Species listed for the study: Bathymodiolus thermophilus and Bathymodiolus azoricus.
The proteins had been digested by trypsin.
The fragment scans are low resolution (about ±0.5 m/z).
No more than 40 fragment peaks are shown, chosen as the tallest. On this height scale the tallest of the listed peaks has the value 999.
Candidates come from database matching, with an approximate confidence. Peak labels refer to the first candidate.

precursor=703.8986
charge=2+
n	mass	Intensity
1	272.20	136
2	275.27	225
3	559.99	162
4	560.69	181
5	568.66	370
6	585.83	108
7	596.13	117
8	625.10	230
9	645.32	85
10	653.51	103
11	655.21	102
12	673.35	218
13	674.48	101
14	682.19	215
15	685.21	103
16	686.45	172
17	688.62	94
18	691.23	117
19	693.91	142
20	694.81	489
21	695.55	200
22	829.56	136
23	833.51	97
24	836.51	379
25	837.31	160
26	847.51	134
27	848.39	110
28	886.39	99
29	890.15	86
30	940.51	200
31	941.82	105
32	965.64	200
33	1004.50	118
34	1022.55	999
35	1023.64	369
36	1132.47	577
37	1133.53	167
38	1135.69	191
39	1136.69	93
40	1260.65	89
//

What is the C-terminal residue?
Lysine [K].

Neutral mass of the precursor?
The value is 1405.783 Da, the product of (m/z − 1.00728) and 2.

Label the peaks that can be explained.
275.27 -> y2 +KK | 673.35 -> y6 | 836.51 -> y7 +Y | 965.64 -> y8 +E | 1022.55 -> y9 +G | 1135.69 -> y10 +L | 568.66 -> y10²⁺ | 625.10 -> y11²⁺ +L | 653.51 -> y12²⁺ +G | 272.20 -> b3 +TGL | 847.51 -> b8 | 1132.47 -> b11 +GLD | 1260.65 -> b12 +K | 829.56 -> b8-H2O | 694.81 -> precursor-H2O²⁺ | 674.48 -> y6 isotope | 837.31 -> y7 isotope | 1023.64 -> y9 isotope | 1133.53 -> b11 isotope | 1136.69 -> y10 isotope

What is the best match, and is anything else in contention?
{"TGLLGEYLGLDKK": "almost certain"}

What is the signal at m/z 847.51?
Assignment for m/z 847.51: b8, i.e. the first 8 residues (TGLLGEYL), charge 1+.

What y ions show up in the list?
y2, y6, y7, y8, y9, y10, y11 and y12.

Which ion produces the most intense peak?
m/z 1022.55 represents y9, namely the last 9 residues (GEYLGLDKK), charge 1+.

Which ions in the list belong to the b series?
b3, b8, b11 and b12.